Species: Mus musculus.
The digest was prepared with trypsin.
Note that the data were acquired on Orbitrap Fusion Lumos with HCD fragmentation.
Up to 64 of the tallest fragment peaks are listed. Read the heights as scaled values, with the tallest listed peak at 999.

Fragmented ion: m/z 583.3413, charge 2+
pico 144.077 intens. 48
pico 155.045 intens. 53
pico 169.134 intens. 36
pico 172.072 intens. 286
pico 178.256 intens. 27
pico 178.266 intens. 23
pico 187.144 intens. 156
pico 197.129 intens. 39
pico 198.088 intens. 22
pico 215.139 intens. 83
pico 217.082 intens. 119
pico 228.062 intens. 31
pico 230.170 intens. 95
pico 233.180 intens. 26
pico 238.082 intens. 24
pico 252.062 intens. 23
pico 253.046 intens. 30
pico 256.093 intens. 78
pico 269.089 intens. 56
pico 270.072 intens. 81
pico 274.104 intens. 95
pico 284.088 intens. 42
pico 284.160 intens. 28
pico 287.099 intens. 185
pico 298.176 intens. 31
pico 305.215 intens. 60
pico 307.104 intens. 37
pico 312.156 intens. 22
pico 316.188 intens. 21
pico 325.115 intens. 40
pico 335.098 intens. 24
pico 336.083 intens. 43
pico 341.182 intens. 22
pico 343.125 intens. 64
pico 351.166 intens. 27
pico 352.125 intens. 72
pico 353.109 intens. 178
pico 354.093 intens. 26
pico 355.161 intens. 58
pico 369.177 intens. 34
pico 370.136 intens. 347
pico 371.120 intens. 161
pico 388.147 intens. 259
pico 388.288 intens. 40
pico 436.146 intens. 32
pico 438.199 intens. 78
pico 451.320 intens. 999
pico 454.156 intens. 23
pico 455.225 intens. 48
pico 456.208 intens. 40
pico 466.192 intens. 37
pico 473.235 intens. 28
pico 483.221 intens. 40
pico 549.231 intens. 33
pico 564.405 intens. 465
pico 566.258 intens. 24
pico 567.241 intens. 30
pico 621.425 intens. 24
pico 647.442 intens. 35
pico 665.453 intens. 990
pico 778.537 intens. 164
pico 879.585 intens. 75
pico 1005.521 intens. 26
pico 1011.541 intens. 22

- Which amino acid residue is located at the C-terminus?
  K, lysine.

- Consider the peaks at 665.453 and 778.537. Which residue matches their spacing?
  The two peaks differ by 113.084; this matches leucine or isoleucine (L/I), residue mass 113.084.

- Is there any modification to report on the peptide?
  Yes, the following: a TMTpro tag on K8.

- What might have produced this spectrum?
  NGDTITIK(tmtpro)
How sure: high, 99%

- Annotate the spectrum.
  * 451.320 = y1
* 665.453 = y3
* 564.405 = y2
* 370.136 = b4-H2O
* 172.072 = b2
* 388.147 = b4
* 287.099 = b3
* 778.537 = y4
* 371.120 = b4-NH3
* 187.144 = int TI-CO
* 217.082 = int DT
* 274.104 = int GDT
* 215.139 = int TI
* 270.072 = b3-NH3
* 256.093 = int GDT-H2O
* 879.585 = y5
* 305.215 = tag ion
* 269.089 = b3-H2O
* 155.045 = b2-NH3
* 144.077 = a2
* 483.221 = b5-H2O
* 197.129 = int TI-H2O
* 647.442 = y3-H2O
* 298.176 = int TIT-H2O
* 316.188 = int TIT

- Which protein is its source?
  Fatty acid-binding protein, heart (Fabp3, P11404), residues 46 to 53.

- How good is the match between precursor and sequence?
  Taking 583.3410 as the calculated m/z, the error equals +0.5 ppm.

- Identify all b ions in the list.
  b2, b3 and b4.